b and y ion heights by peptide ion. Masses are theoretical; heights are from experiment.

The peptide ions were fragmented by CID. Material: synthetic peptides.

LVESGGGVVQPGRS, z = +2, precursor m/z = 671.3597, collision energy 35
213.160 / 3% [b2]
262.151 / 1% [y2]
319.172 / 1% [y3]
342.202 / 3% [b3]
371.714 / 1% [y7++]
400.225 / 1% [y8++]
416.225 / 100% [y4]
428.735 / 1% [y9++]
429.234 / 2% [b4]
457.246 / 1% [y10++]
486.256 / 2% [b5]
500.762 / 1% [y11++]
543.277 / 2% [b6]
544.284 / 49% [y5]
600.299 / 4% [b7]
614.818 / 1% [y13++]
618.838 / 27% [b13++]
643.352 / 33% [y6]
699.367 / 23% [b8]
742.421 / 5% [y7]
798.436 / 33% [b9]
799.442 / 18% [y8]
856.464 / 11% [y9]
913.485 / 10% [y10]
926.494 / 68% [b10]
1000.517 / 15% [y11]
1023.547 / 1% [b11]
1080.568 / 1% [b12]
1129.560 / 12% [y12]
1228.628 / 1% [y13]
1236.670 / 1% [b13]

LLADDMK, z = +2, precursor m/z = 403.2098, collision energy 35
147.113 / 1% [y1]
227.175 / 33% [b2]
278.153 / 13% [y2]
290.126 / 1% [y5++]
298.213 / 2% [b3]
346.668 / 1% [y6++]
393.180 / 1% [y3]
413.239 / 1% [b4]
508.207 / 3% [y4]
528.266 / 11% [b5]
579.244 / 100% [y5]
659.307 / 1% [b6]
692.328 / 6% [y6]

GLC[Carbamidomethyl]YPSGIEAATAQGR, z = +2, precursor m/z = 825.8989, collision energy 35
232.140 / 1% [y2]
331.143 / 14% [b3]
360.199 / 4% [y3]
402.204 / 1% [y8++]
431.236 / 7% [y4]
487.257 / 1% [y10++]
494.207 / 8% [b4]
532.284 / 14% [y5]
579.299 / 11% [y12++]
591.260 / 2% [b5]
603.321 / 9% [y6]
660.831 / 18% [y13++]
674.358 / 10% [y7]
678.292 / 3% [b6]
735.313 / 2% [b7]
740.846 / 23% [y14++]
797.388 / 1% [y15++]
803.401 / 23% [y8]
848.397 / 9% [b8]
916.485 / 4% [y9]
973.506 / 6% [y10]
977.440 / 5% [b9]
1048.477 / 5% [b10]
1060.538 / 6% [y11]
1119.514 / 8% [b11]
1157.591 / 100% [y12]
1220.562 / 4% [b12]
1291.599 / 3% [b13]
1320.654 / 13% [y13]
1419.657 / 3% [b14]
1476.679 / 1% [b15]
1480.685 / 1% [y14]

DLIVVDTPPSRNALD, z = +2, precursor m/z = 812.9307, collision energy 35
229.118 / 1% [b2]
247.129 / 2% [y2]
318.166 / 1% [y3]
342.202 / 9% [b3]
432.209 / 1% [y4]
435.227 / 1% [y8++]
441.271 / 12% [b4]
540.339 / 10% [b5]
543.265 / 1% [y10++]
588.310 / 4% [y5]
592.799 / 1% [y11++]
597.330 / 1% [b11++]
642.333 / 4% [y12++]
654.351 / 5% [b12++]
655.366 / 6% [b6]
675.342 / 2% [y6]
689.870 / 100% [b13++]
698.875 / 4% [y13++]
746.412 / 73% [b14++]
755.417 / 2% [y14++]
756.414 / 40% [b7]
772.395 / 4% [y7]
853.467 / 2% [b8]
869.448 / 59% [y8]
950.519 / 1% [b9]
970.495 / 14% [y9]
1037.551 / 3% [b10]
1085.522 / 19% [y10]
1184.591 / 14% [y11]
1193.652 / 5% [b11]
1283.659 / 5% [y12]
1307.695 / 2% [b12]
1378.733 / 10% [b13]
1396.743 / 1% [y13]
1491.817 / 1% [b14]
1509.827 / 1% [y14]

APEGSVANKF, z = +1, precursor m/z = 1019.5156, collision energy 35
355.161 / 2% [b4]
408.224 / 6% [y3]
479.261 / 11% [y4]
541.262 / 30% [b6]
578.330 / 4% [y5]
612.299 / 10% [b7]
665.362 / 4% [y6]
722.383 / 56% [y7]
726.342 / 35% [b8]
851.426 / 30% [y8]
854.437 / 100% [b9]
948.479 / 5% [y9]

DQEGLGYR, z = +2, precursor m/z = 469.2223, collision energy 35
175.119 / 5% [y1]
244.093 / 46% [b2]
283.158 / 1% [y5++]
338.182 / 11% [y2]
347.680 / 1% [y6++]
373.135 / 28% [b3]
395.204 / 74% [y3]
430.157 / 7% [b4]
508.288 / 18% [y4]
543.241 / 24% [b5]
565.309 / 75% [y5]
600.262 / 3% [b6]
694.352 / 100% [y6]
763.326 / 4% [b7]
822.410 / 1% [y7]

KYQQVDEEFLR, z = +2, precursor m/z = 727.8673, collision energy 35
288.203 / 5% [y2]
292.166 / 19% [b2]
324.179 / 1% [b5++]
420.224 / 12% [b3]
435.271 / 26% [y3]
446.214 / 1% [b7++]
454.230 / 3% [y7++]
518.259 / 1% [y8++]
548.283 / 4% [b4]
564.314 / 34% [y4]
582.288 / 4% [y9++]
584.269 / 1% [b9++]
640.812 / 1% [b10++]
647.351 / 22% [b5]
663.820 / 12% [y10++]
693.357 / 100% [y5]
762.378 / 54% [b6]
808.384 / 91% [y6]
891.421 / 14% [b7]
907.452 / 68% [y7]
1020.463 / 16% [b8]
1035.510 / 88% [y8]
1163.569 / 66% [y9]
1167.532 / 8% [b9]
1280.616 / 12% [b10]
1326.632 / 82% [y10]

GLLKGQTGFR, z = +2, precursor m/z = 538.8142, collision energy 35
171.113 / 2% [b2]
175.119 / 2% [y1]
235.160 / 1% [b5++]
284.197 / 4% [b3]
299.190 / 1% [b6++]
304.661 / 1% [y5++]
322.187 / 1% [y2]
333.172 / 1% [y6++]
378.224 / 1% [b8++]
379.209 / 4% [y3]
397.219 / 29% [y7++]
412.292 / 1% [b4]
451.758 / 2% [b9++]
453.761 / 27% [y8++]
469.313 / 2% [b5]
480.257 / 7% [y4]
510.303 / 9% [y9++]
597.372 / 2% [b6]
608.315 / 7% [y5]
665.337 / 100% [y6]
698.420 / 1% [b7]
755.441 / 1% [b8]
793.432 / 25% [y7]
902.509 / 2% [b9]
906.516 / 6% [y8]
1019.600 / 1% [y9]

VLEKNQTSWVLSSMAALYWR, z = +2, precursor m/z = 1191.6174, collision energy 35
342.202 / 1% [b3]
361.198 / 5% [y2]
470.297 / 3% [b4]
524.262 / 26% [y3]
584.340 / 12% [b5]
593.317 / 1% [b10++]
637.346 / 26% [y4]
649.859 / 2% [b11++]
693.375 / 1% [b12++]
708.383 / 26% [y5]
712.399 / 11% [b6]
736.891 / 1% [b13++]
779.420 / 27% [y6]
785.398 / 3% [y13++]
802.411 / 2% [b14++]
813.446 / 11% [b7]
873.448 / 5% [b16++]
900.479 / 9% [b8]
910.460 / 24% [y7]
956.972 / 8% [y16++]
997.492 / 44% [y8]
1011.522 / 1% [b18++]
1021.020 / 50% [y17++]
1084.524 / 100% [y9]
1085.541 / 62% [y18++]
1086.558 / 18% [b9]
1104.562 / 6% [b19++]
1142.083 / 13% [y19++]
1197.609 / 58% [y10]
1296.677 / 61% [y11]
1298.710 / 27% [b11]
1385.742 / 11% [b12]
1472.774 / 6% [b13]
1482.756 / 44% [y12]
1569.788 / 53% [y13]
1603.815 / 7% [b14]
1670.836 / 39% [y14]
1674.852 / 11% [b15]
1745.889 / 11% [b16]
1798.895 / 23% [y15]
1858.973 / 18% [b17]
1912.937 / 30% [y16]

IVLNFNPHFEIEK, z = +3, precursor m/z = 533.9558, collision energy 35
195.123 / 1% [y3++]
213.160 / 8% [b2]
276.155 / 1% [y2]
326.244 / 1% [b3]
333.179 / 1% [y5++]
389.239 / 1% [y3]
440.287 / 1% [b4]
450.235 / 1% [y7++]
468.259 / 1% [b8++]
507.256 / 2% [y8++]
518.282 / 1% [y4]
541.793 / 1% [b9++]
580.790 / 4% [y9++]
587.355 / 1% [b5]
606.314 / 1% [b10++]
637.812 / 6% [y10++]
665.350 / 1% [y5]
694.354 / 100% [y11++]
701.398 / 1% [b6]
727.377 / 1% [b12++]
743.888 / 7% [y12++]
798.451 / 1% [b7]
802.409 / 1% [y6]
899.462 / 1% [y7]
935.510 / 1% [b8]
1013.505 / 1% [y8]
1160.573 / 1% [y9]
1211.621 / 1% [b10]
1274.616 / 1% [y10]